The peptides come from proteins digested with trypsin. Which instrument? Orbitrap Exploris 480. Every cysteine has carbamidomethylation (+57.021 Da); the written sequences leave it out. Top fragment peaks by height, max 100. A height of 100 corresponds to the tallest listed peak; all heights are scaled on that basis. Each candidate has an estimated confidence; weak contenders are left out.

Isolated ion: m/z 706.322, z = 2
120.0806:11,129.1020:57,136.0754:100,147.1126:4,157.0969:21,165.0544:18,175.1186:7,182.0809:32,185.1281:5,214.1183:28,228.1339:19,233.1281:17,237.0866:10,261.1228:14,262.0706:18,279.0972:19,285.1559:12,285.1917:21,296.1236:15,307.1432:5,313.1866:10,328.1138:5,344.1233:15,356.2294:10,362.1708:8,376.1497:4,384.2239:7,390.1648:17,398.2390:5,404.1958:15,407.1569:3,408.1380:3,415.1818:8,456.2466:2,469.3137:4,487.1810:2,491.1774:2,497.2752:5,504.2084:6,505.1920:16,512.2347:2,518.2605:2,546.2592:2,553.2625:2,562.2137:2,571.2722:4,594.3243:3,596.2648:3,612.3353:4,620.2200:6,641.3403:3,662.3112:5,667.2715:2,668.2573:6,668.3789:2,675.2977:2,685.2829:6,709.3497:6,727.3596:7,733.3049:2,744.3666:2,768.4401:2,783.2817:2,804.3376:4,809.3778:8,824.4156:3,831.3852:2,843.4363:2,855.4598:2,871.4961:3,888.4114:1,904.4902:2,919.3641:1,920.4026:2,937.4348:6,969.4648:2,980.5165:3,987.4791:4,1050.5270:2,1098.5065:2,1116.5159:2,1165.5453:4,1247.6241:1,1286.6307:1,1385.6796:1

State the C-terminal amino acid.
Tyrosine, written Y.

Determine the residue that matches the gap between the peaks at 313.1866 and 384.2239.
The gap amounts to 71.0373; the matching residue is alanine (A) at residue mass 71.0371.

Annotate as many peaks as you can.
129.1020 [a2] | 136.0754 [imm. Y] | 157.0969 [b2] | 182.0809 [y1] | 185.1281 [internal AL] | 214.1183 [b3] | 228.1339 [internal GVA] | 233.1281 [internal PY-CO] | 261.1228 [internal PY] | 279.0972 [y2-NH3] | 285.1917 [a4] | 296.1236 [y2] | 313.1866 [b4] | 328.1138 [internal DDP] | 356.2294 [a5] | 376.1497 [internal DPY] | 384.2239 [b5] | 390.1648 [internal PYE] | 407.1569 [y3-H2O] | 408.1380 [y3-NH3] | 415.1818 [internal ALDD] | 491.1774 [internal DDPY] | 504.2084 [internal PYEN] | 505.1920 [internal DPYE] | 594.3243 [b7-H2O] | 612.3353 [b7] | 667.2715 [y5-H2O] | 668.2573 [y5-NH3] | 685.2829 [y5] | 709.3497 [b8-H2O] | 727.3596 [b8] | 783.2817 [y6-NH3] | 824.4156 [b9] | 969.4648 [b10-H2O] | 987.4791 [b10] | 1098.5065 [b11-H2O] | 1116.5159 [b11]

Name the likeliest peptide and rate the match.
1) GVGVALDDPYENY, 0.99

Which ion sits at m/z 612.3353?
Peak at m/z 612.3353, assigned b7: the first 7 residues (GVGVALD), charge 1+.